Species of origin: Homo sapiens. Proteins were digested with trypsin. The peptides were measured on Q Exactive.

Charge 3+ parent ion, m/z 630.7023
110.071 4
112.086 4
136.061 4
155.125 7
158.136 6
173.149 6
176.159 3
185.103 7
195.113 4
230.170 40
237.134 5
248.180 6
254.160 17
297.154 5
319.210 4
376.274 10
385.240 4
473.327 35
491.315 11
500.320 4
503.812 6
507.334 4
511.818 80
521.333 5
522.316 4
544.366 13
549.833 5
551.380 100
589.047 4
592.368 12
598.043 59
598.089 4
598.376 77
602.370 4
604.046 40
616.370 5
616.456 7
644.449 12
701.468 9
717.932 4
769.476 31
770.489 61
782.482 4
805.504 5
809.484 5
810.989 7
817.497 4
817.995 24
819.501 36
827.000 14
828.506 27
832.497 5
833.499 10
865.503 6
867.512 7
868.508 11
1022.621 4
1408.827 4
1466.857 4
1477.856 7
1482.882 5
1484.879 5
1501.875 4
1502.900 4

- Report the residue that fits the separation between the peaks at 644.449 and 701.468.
  Gap 57.019: glycine (G), residue mass 57.021.

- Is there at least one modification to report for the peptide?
  Yes. Modification entry: a TMT 6/10/11-plex tag on the N-terminus, a TMT 6/10/11-plex tag on K2, phosphorylation on S4 and a TMT 6/10/11-plex tag on K11.

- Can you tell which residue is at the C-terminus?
  K = lysine.

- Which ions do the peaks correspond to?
  112.086: imm. R-17
230.170: tag ion
297.154: internal PQA
376.274: y1
385.240: y5^2
473.327: y2
511.818: y7^2
544.366: y3
598.043: prec-98^3
598.376: prec-98^3 isotope
616.456: a2
644.449: b2
701.468: b3
769.476: y5
770.489: b4-98
1022.621: y7

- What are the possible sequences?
    [TMT6plex]-GK[TMT6plex]GS[Phospho]PRPQAPK[TMT6plex]	almost certain, 99%